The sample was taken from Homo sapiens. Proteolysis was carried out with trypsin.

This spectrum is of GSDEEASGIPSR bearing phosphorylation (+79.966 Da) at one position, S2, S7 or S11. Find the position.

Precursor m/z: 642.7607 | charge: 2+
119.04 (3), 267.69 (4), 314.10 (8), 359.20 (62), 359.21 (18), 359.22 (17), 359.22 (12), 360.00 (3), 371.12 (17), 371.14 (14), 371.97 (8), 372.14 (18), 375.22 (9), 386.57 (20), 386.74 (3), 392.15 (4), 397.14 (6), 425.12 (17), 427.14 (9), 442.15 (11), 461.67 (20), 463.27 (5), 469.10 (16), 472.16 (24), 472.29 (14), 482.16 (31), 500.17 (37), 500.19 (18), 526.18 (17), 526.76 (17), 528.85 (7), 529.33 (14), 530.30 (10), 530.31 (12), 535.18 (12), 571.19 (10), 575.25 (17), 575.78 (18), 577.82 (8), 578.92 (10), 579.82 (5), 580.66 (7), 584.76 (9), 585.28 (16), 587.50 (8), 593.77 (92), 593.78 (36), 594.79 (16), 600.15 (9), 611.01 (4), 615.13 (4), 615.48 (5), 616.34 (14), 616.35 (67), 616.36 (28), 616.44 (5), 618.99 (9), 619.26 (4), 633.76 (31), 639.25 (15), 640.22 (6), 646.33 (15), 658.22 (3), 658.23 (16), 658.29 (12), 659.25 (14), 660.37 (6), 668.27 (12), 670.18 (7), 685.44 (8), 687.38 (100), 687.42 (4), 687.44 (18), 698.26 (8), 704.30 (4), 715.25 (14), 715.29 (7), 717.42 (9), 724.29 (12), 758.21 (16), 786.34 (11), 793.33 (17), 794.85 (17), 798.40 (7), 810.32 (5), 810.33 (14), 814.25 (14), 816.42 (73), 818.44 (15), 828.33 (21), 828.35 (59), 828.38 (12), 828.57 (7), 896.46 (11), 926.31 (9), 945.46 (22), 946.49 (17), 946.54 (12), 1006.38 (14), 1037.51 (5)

Compatible with y7 at 687.38, y8 at 816.42 and y9 at 945.46: S2. Not compatible: S7. y3 at 359.20, y7 at 687.38 and y8 at 816.42 will fit S2 but will not fit S11. With the modification at S2, the peptide reads GS[Phospho]DEEASGIPSR.

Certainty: very high, 99%
Annotation:
y3 359.20
b4-98 371.12
b4 469.10
y4 472.29
b5-98 500.17
b6-98 571.19
p-98^2 593.77
y6 616.34
p-18^2 633.76
b7-98 658.23
y7 687.38
b8-98 715.25
y8-18 798.40
y8 816.42
b9-98 828.33
b9 926.31
y9 945.46